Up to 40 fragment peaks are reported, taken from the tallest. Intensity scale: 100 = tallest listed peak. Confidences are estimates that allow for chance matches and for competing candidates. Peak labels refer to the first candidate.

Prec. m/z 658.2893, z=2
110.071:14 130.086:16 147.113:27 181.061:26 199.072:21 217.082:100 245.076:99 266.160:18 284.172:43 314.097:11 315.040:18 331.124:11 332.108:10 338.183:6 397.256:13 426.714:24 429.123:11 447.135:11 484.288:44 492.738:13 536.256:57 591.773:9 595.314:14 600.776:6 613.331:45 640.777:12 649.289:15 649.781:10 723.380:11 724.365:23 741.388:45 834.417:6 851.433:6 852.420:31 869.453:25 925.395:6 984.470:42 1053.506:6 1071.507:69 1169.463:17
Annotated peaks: y1 (147.113), y2 (284.172), y3 (397.256), y4 (484.288), y5 (613.331), y6 (741.388), y7 (869.453), y8 (984.470), y8++ (492.738), y9 (1071.507), y9++ (536.256), y10++ (600.776), b2 (245.076), b3 (332.108), b4 (447.135), b10 (1169.463), y1-NH3 (130.086), y2-H2O (266.160), y5-H2O (595.314), y6-H2O (723.380), y6-NH3 (724.365), y7-H2O (851.433), y7-NH3 (852.420), y7-NH3++ (426.714), y10-H2O++ (591.773), b3-H2O (314.097), b4-H2O (429.123), a2 (217.082), precursor-H2O++ (649.289), precursor-NH3++ (649.781), internal SDQ (331.124), internal SLH (338.183), imm H (110.071)
Proposed peptide: DESDQQESLHK [0.99]
PTMs: none | Molecular formula: C52H82N16O24 | Theoretical neutral mass: 1314.5688 Da | Error: -3.6 ppm | Intensity explained: 90% | Protein match: Translation initiation factor eIF2B subunit beta (EIF2B2, P49770) | Location: 101-111 | Species: Homo sapiens | Order not fixed by the main ion series: none

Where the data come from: Species: Homo sapiens. The method of fragmentation was HCD.